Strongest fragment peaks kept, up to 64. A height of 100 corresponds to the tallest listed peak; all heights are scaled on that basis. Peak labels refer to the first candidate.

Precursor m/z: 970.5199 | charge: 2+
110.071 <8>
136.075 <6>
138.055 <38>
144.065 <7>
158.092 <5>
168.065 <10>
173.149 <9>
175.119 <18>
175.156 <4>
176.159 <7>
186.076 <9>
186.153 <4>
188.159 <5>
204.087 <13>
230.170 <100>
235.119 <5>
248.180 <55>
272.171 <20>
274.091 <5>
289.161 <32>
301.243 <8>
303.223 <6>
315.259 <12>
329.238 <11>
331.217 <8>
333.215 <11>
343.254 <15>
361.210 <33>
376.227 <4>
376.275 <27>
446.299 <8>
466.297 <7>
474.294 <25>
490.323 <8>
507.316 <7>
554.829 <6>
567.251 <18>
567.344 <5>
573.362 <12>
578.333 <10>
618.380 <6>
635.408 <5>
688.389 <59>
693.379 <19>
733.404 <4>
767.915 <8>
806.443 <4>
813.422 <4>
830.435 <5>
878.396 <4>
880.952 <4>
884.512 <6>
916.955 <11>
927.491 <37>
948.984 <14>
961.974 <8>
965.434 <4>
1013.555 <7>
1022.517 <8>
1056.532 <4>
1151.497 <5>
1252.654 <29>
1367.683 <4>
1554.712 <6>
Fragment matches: 376.275 is y1 +K[+229.1629]; 507.316 is y2 +M; 693.379 is y4 +GE; 830.435 is y5 +H; 927.491 is y6 +P; 1056.532 is y7 +E; 1252.654 is y9 +PV; 1367.683 is y10 +D; 361.210 is b1 +[+229.1629]-M; 474.294 is b2 +I; 573.362 is b3 +V; 688.389 is b4 +D; 884.512 is b6 +PV; 1013.555 is b7 +E; 333.215 is a1; 446.299 is a2; 110.071 is H immonium; 230.170 is tag ion
Putative peptide: [+229.1629]-MIVDPVEPHGEMK[+229.1629] (almost certain)
PTMs: a TMT 6/10/11-plex tag on the N-terminus and a TMT 6/10/11-plex tag on K13 | Elemental formula: C80[13C]8H144N18[15N]2O24S2 | Theoretical neutral mass: 1939.0313 Da | Backbone bonds with an ion: 10 of 12 | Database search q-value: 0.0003 | From protein: Transcription intermediary factor 1-beta (Trim28, Q62318) | Protein's organism: Mus musculus | Residues whose order the peaks leave open: P5-V6, G10-E11

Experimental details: Taxonomy: Mus musculus. The sample: material: primary lung fibroblasts; tmt channels: control, hypoosmotic, hyperosmotic, low temperature, high temperature (duplicates) mixed in one run. Protein digestion was performed with trypsin. Precursors were fragmented using HCD; instrument: Q Exactive.